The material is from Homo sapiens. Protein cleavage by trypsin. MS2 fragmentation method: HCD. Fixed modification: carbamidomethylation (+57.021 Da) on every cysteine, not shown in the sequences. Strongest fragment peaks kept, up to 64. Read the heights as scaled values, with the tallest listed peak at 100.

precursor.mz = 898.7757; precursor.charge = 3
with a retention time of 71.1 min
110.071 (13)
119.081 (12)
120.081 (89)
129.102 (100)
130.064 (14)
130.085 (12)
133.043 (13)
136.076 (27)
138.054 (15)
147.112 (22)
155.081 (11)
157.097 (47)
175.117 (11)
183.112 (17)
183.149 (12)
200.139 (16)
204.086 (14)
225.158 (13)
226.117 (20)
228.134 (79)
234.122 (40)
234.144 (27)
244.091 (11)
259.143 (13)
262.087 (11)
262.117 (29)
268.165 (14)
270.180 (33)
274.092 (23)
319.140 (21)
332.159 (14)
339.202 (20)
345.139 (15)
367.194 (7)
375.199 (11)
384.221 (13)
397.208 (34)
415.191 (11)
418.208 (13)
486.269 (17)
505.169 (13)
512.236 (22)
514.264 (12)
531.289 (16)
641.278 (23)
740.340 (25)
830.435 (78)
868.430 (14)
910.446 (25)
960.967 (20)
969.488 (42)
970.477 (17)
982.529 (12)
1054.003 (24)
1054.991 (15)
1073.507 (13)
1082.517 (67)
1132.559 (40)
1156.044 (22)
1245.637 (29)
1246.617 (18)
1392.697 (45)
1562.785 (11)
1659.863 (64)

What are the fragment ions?
- y1 +K, 147.11
- y2 +S, 234.14
- y3 +Y, 397.21
- y4 +D, 512.24
- y5 +E, 641.28
- y6 +V, 740.34
- y7 +K, 868.43
- y8 +T, 969.49
- y9 +Y, 1132.56
- y10 +L, 1245.64
- y11 +F, 1392.70
- y14 +PGL, 1659.86
- y14 2+, 830.44
- y15 2+ +C, 910.45
- y16 2+ +T, 960.97
- y18 2+ +GE, 1054.00
- y19 2+ +G, 1082.52
- y20 2+ +F, 1156.04
- b2 +GV, 157.10
- b3 +L, 270.18
- b4 +N, 384.22
- b5 +F, 531.29
- b15, 1562.79
- y1-NH3, 130.09
- y19-H2O 2+, 1073.51
- b4-NH3, 367.19
- b5-NH3, 514.26
- a2, 129.10
- internal PG, 155.08
- internal LN-CO, 200.14
- internal LN, 228.13
- internal NF-CO, 234.12
- internal GGE, 244.09
- internal TC, 262.09
- internal NF, 262.12
- internal PGL, 268.17
- internal NFG, 319.14
- internal GGET, 345.14
- internal LNF, 375.20
- imm(F), 120.08
- imm(C(cam)), 133.04
- imm(Y), 136.08

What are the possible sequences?
GVLNFGGETCPGLFLYTKVEDYSK
Confidence: very high, 99%